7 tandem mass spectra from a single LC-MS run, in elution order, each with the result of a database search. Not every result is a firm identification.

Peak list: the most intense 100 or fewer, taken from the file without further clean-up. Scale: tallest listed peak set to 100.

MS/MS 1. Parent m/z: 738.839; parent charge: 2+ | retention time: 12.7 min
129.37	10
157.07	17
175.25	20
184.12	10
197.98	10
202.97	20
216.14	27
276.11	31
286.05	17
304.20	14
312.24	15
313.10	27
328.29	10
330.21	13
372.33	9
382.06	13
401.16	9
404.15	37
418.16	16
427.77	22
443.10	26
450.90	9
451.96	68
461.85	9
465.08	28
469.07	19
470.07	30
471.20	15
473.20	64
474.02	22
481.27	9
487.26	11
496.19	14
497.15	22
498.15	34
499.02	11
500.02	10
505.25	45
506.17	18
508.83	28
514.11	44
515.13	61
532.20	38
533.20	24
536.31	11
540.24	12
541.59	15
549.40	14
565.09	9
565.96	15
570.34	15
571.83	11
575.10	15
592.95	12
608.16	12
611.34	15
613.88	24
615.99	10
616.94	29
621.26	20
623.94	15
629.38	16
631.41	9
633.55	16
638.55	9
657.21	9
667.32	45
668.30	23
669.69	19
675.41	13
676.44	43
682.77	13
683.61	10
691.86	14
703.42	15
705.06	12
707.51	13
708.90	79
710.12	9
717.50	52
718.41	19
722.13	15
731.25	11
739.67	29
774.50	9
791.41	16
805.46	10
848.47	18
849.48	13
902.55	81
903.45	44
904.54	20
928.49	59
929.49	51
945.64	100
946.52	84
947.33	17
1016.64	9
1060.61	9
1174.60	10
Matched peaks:
mz,ion
404.15,y3 +QTR
505.25,y4 +T
676.44,y5 +K[Carbamyl]
791.41,y6 +D
848.47,y7 +G
945.64,y8 +P
473.20,y8 2+
202.97,b2 +SD
304.20,b3 +T
418.16,b4 +N
532.20,b5 +N
629.38,b6 +P
157.07,y1-H2O
286.05,b3-H2O
401.16,b4-NH3
514.11,b5-H2O
515.13,b5-NH3
175.25,y1 or a2
276.11,y2 or a3
506.17,y4 iso1
Proposed peptide: SDTNNPGDK[Carbamyl]TQTR
Estimated confidence: fairly confident
Explained intensity: 28%; Backbone bonds with an ion: 9 of 12; Protein match: Translation initiation factor IF-2 (infB, A0A2N9AQR3); Protein positions: 2-14; Taxon: Methylorubrum extorquens

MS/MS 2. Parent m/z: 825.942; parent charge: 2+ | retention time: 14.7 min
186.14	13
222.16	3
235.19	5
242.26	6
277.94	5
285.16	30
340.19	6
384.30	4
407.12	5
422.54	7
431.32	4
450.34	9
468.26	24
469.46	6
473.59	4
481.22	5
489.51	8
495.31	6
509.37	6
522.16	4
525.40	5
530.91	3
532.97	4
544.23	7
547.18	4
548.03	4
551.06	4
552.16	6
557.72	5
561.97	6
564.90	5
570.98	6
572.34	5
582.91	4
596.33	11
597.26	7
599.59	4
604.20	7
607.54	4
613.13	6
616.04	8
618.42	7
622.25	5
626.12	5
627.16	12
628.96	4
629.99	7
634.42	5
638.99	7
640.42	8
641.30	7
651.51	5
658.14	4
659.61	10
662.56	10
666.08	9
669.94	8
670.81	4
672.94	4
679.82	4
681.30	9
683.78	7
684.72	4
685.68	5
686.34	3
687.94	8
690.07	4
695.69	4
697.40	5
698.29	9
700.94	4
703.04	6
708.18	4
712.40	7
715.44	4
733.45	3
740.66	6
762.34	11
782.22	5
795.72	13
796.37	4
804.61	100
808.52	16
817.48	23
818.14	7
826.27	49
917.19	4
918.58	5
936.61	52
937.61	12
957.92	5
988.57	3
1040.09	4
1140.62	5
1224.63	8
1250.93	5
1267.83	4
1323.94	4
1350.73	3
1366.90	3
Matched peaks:
mz,ion
468.26,y4
596.33,y5 +K
936.61,y9
186.14,b2 +GQ
285.16,b3 +V
384.30,b4 +V
544.23,b5 +C[Carbamidomethyl]
715.44,b6 +K[Carbamyl]
450.34,y4-H2O
918.58,y9-H2O
697.40,b6-H2O
698.29,b6-NH3
937.61,y9 iso1
Proposed peptide: GQVVC[Carbamidomethyl]K[Carbamyl]PGSVKPHSK
Estimated confidence: fairly confident
Explained intensity: 22%; Backbone bonds with an ion: 7 of 14

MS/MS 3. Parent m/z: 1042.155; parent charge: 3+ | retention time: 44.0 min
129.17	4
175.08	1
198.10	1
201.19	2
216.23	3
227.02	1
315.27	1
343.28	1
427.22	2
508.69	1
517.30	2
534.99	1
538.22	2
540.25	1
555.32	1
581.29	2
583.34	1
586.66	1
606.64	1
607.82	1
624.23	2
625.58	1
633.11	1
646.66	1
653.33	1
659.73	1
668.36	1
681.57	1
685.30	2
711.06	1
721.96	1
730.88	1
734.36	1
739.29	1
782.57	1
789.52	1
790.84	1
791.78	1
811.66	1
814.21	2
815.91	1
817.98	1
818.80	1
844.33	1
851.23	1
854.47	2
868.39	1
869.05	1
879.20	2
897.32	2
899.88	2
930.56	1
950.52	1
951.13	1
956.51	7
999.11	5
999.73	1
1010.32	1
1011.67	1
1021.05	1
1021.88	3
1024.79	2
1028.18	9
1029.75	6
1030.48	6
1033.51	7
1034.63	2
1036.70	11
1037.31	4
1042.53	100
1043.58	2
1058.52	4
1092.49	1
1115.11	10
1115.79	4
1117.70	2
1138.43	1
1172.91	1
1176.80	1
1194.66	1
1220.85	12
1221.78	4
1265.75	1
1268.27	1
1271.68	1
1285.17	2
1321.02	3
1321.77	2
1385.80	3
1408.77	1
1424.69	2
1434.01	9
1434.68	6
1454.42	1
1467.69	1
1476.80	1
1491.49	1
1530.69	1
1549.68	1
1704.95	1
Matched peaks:
mz,ion
175.08,y1 +R
227.02,y3 2+ +YD
879.20,y8
1033.51,y10 +PG
517.30,y10 2+
581.29,y11 2+ +K
1476.80,y14 +EGE
817.98,y16 2+ +SA
930.56,y19 2+ +GPA
1029.75,y21 2+ +PT
1220.85,y25 2+
814.21,y25 3+
1285.17,y26 2+ +E
1321.02,y27 2+ +A
1434.01,y29 2+ +PE
956.51,y29 3+
685.30,b6
343.28,b6 2+
897.32,b8 +PD
1010.32,b9 +L
1265.75,b12 +GPT
789.52,b16 2+
1530.69,y15-NH3
1424.69,y29-H2O 2+
538.22,b5-H2O
668.36,b6-NH3
815.91,b17-H2O 2+
1034.63,y10 iso1
Proposed peptide: SK[Carbamyl]PEAEPDLGPTGPASAEGEKPGPQSGGYDR
Estimated confidence: doubtful
Alternative assignments: [Carbamyl]-SKPEAEPDLGPTGPASAEGEKPGPQSGGYDR [doubtful]

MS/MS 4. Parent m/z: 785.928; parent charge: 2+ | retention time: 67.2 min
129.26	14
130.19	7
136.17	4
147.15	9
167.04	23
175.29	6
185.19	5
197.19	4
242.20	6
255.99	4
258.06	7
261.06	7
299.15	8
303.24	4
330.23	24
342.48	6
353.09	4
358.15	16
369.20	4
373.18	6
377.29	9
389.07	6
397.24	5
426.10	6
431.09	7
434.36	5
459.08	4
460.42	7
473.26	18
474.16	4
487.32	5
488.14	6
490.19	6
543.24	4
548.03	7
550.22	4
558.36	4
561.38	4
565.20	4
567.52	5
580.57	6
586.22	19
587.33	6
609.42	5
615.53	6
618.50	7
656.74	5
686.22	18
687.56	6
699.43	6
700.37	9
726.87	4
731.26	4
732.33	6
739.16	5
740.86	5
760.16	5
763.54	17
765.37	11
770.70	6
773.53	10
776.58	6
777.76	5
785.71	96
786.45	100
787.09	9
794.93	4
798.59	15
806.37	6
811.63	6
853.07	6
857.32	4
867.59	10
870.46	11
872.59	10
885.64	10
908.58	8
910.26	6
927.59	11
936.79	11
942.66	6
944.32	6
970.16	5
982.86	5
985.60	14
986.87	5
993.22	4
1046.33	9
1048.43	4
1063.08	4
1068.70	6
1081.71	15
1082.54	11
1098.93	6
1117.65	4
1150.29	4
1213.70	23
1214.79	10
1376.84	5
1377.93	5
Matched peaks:
mz,ion
147.15,y1 +K
377.29,y3 +TE
490.19,y4 +I
686.22,y6 +PV
773.53,y7 +S
872.59,y8 +V
985.60,y9 +I
1098.93,y10 +I
1213.70,y11 +D
1376.84,y12 +Y
358.15,b2 +[Carbamidomethyl]-HY
473.26,b3 +D
586.22,b4 +I
699.43,b5 +I
798.59,b6 +V
885.64,b7 +S
1081.71,b9 +PV
129.26,y1-H2O
167.04,a1
330.23,a2
558.36,a4
136.17,imm. Y
474.16,b3 iso1
587.33,b4 iso1
1082.54,b9 iso1
1214.79,y11 iso1
Proposed peptide: [Carbamidomethyl]-HYDIIVSPVITEK
Estimated confidence: fairly confident
Explained intensity: 33%; Backbone bonds with an ion: 10 of 12; Protein match: Large ribosomal subunit protein uL23 (rplW, A9W4Q3); Protein positions: 7-19; Taxon: Methylorubrum extorquens

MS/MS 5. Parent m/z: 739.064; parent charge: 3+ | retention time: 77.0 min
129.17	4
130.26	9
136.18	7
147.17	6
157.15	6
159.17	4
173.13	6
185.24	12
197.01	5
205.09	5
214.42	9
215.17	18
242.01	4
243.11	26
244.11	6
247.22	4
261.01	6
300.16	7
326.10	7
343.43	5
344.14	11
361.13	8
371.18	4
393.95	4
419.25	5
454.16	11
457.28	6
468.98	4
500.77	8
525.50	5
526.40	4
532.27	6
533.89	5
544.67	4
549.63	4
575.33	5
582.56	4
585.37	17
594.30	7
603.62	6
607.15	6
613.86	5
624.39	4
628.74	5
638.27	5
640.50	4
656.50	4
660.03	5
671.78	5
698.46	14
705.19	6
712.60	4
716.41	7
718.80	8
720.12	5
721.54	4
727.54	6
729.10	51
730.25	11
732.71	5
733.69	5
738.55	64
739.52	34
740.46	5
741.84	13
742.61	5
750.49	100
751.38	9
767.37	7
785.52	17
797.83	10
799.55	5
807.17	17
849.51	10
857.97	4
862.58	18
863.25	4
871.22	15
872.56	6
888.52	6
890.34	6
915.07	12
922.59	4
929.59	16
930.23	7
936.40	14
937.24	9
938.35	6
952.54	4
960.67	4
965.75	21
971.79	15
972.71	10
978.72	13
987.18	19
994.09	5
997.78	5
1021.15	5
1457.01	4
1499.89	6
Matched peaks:
mz,ion
147.17,y1 +K
261.01,y3 +GG
419.25,y5 +GT
532.27,y6 +I
1499.89,y14
750.49,y14 2+
807.17,y15 2+ +I
871.22,y16 2+ +Q
936.40,y17 2+ +M
987.18,y18 2+ +T
243.11,b2 +IE
344.14,b3 +T
716.41,b6 +MQI
457.28,b4-H2O
698.46,b6-H2O
215.17,a2
Proposed peptide: IETMQIPTDK[Carbamyl]IRDVIGTGGK
Estimated confidence: leaning

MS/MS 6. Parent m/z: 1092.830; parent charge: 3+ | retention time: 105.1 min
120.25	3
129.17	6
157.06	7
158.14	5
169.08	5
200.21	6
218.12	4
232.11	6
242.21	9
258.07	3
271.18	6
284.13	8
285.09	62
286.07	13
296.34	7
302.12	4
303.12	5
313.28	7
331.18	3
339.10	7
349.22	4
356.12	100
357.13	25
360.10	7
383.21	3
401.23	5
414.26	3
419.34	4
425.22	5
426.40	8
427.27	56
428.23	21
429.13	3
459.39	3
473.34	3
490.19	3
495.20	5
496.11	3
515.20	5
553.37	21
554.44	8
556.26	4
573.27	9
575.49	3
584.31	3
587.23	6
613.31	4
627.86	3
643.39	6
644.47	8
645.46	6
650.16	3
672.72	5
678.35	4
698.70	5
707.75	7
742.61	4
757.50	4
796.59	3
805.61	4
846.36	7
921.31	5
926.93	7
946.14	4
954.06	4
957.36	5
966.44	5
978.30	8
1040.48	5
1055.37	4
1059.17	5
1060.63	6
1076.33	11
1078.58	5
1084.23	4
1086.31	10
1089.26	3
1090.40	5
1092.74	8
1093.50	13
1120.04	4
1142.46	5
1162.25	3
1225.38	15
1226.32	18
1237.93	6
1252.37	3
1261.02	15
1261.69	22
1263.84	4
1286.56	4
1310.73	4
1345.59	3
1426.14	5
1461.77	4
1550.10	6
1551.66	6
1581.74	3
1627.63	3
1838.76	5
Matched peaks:
mz,ion
232.11,y2 +GR
426.40,y4 +GH
573.27,y5 +F
846.36,y7 +WS
1090.40,y9 +ED
1225.38,y22 2+
1261.02,y23 2+ +A
1345.59,y25 2+ +GI
285.09,b2 +[Carbamyl]-LQ
356.12,b3 +A
427.27,b4 +A
587.23,b5 +C[Carbamidomethyl]
644.47,b6 +G
757.50,b7 +I
339.10,b3-NH3
129.17,a1
120.25,imm. F
357.13,b3 iso1
428.23,b4 iso1
Proposed peptide: [Carbamyl]-LQAAC[Carbamidomethyl]GIAPADVMVSTVENTDEDWSFGHGR
Estimated confidence: fairly confident
Explained intensity: 44%; Backbone bonds with an ion: 12 of 29; Protein match: 4-oxalocrotonate tautomerase (KEC54_12200, A0A2N9ASV9); Protein positions: 92-121; Taxon: Methylorubrum extorquens

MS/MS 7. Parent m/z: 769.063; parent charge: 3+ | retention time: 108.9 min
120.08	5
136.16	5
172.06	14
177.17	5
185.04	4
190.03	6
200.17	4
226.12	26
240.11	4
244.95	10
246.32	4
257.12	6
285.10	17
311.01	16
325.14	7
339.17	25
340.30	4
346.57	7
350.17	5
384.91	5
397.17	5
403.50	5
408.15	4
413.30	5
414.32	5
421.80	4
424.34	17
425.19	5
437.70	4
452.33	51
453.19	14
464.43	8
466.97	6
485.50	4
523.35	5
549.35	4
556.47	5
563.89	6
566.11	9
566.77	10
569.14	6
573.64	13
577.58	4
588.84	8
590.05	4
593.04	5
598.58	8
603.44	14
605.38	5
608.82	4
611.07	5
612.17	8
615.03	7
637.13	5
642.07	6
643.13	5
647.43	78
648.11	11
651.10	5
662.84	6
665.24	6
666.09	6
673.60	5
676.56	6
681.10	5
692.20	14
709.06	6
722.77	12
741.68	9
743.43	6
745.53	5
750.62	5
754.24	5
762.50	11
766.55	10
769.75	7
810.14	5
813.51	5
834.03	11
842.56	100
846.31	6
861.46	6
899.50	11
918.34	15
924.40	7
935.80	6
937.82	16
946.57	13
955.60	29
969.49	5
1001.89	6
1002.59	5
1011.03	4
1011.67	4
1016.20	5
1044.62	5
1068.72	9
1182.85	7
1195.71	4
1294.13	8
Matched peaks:
mz,ion
665.24,y5
762.50,y6 +P
899.50,y7 +H
741.68,y12 2+
834.03,y14 2+ +AN
918.34,y16 2+ +PA
946.57,y17 2+ +G
1011.03,y18 2+ +E
172.06,b2 +[Carbamyl]-GA
285.10,b3 +L
414.32,b4 +E
647.43,b13 2+
257.12,a3
120.08,imm. F
Proposed peptide: [Carbamyl]-GALEGPAANWLGLLHPFDVER
Estimated confidence: leaning

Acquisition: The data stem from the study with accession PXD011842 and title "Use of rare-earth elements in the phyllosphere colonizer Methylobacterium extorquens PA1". The origin of the sample is Methylorubrum extorquens PA1. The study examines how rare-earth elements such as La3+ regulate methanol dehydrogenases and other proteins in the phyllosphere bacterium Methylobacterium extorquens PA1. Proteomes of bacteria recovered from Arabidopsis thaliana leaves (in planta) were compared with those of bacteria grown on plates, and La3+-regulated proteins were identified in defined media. Sample conditions: strain: PA1; material: bacterial cells. Enzyme: trypsin. Precursors were fragmented using HCD; instrument: Orbitrap Fusion. MS2 resolution: low (0.5 m/z tolerance).